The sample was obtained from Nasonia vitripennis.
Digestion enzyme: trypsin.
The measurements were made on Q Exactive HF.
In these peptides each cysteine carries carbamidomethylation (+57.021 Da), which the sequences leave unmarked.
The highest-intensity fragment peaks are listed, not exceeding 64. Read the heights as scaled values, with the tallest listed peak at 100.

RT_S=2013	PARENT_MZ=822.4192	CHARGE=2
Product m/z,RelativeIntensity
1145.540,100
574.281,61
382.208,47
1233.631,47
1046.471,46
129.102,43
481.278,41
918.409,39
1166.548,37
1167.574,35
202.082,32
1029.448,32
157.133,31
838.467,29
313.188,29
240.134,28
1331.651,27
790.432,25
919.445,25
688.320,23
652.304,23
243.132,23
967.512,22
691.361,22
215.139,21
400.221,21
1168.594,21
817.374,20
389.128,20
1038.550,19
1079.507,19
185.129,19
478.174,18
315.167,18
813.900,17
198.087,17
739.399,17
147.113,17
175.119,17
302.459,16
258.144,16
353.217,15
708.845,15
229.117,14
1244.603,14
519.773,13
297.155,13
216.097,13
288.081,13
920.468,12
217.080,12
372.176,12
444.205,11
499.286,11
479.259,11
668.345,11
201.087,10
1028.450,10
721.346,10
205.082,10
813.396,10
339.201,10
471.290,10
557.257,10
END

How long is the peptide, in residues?
Residue count: 15.

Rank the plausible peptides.
AIQSVVQTENPSNEK (0.99)

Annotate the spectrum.
- 129.102: y1-H2O
- 147.113: y1
- 157.133: a2
- 185.129: b2
- 198.087: internal QS-H2O
- 202.082: internal SN
- 216.097: internal QS
- 258.144: y2-H2O
- 297.155: internal QSV-H2O
- 313.188: b3
- 315.167: internal QSV
- 382.208: b4-H2O
- 400.221: b4
- 471.290: a5
- 481.278: b5-H2O
- 499.286: b5
- 557.257: y5-NH3
- 574.281: y5
- 688.320: y6
- 721.346: y13-H2O++
- 813.396: precursor-H2O++
- 813.900: precursor-NH3++
- 817.374: y7
- 918.409: y8
- 1028.450: y9-H2O
- 1029.448: y9-NH3
- 1046.471: y9
- 1145.540: y10
- 1244.603: y11
- 1331.651: y12

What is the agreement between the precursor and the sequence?
Against the calculated m/z of 822.4154, the error is +4.6 ppm.

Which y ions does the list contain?
y1, y5, y6, y7, y8, y9, y10, y11 and y12.

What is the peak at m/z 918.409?
The peak at m/z 918.409 comes from y8, that is, the last 8 residues (TENPSNEK), charge 1+.

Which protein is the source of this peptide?
GDP-L-fucose synthase (100116222, A0A7M7G2V0), residues 19 to 33.